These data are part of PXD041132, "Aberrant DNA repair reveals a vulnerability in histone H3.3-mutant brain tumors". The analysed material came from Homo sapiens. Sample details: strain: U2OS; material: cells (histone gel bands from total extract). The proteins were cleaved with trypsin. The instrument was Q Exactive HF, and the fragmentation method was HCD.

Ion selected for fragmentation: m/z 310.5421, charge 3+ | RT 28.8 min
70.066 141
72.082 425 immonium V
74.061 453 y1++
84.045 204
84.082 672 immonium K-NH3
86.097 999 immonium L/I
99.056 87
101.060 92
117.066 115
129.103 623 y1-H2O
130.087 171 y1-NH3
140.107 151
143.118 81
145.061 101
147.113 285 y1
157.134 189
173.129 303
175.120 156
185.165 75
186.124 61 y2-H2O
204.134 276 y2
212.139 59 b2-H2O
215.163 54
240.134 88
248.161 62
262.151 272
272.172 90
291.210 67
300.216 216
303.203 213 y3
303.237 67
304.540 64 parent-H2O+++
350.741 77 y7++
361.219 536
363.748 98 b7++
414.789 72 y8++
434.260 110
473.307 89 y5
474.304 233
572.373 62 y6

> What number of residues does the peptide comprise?
9 amino acid residues.

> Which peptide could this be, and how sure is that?
TKKVGIVGK
Match probability: 0.99

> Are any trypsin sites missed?
Missed after K2 and K3; count 2.

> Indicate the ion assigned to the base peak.
That's immonium L/I at m/z 86.097, in other words the immonium ion of leucine or isoleucine.

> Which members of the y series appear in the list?
y1, y2, y3, y5, y6, y7 and y8.

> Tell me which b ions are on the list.
b7.